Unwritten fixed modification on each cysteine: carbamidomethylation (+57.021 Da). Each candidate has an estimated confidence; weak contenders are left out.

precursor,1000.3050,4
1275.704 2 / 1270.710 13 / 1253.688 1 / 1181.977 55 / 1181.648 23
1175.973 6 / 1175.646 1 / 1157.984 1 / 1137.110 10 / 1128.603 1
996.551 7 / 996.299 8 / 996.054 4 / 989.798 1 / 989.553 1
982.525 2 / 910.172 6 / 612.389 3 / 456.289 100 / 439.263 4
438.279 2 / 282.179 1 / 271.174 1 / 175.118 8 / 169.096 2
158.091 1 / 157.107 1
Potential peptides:
1. RIVSQLLTLMDGLKQRAHVIVMAATNRPNSIDPALR (60%)
2. other (40%)
Fragment ions:
1275.704 2 (?) / 1270.710 13 (b11) / 1253.688 1 (b11-NH3) / 1181.977 55 (b32^3+i) / 1181.648 23 (b32^3)
1175.973 6 (?) / 1175.646 1 (?) / 1157.984 1 (?) / 1137.110 10 (?) / 1128.603 1 (?)
996.551 7 (prec-NH3^4+2i) / 996.299 8 (prec-NH3^4+i) / 996.054 4 (prec-NH3^4) / 989.798 1 (?) / 989.553 1 (?)
982.525 2 (y9) / 910.172 6 (y25^3) / 612.389 3 (?) / 456.289 100 (b4) / 439.263 4 (b4-NH3)
438.279 2 (b4-H2O) / 282.179 1 (internal-PAL) / 271.174 1 (y2-NH3) / 175.118 8 (y1) / 169.096 2 (internal-PA)
158.091 1 (y1-NH3) / 157.107 1 (y1-H2O)

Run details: organism=Homo sapiens. Digested with trypsin. MS/MS fragmentation: HCD.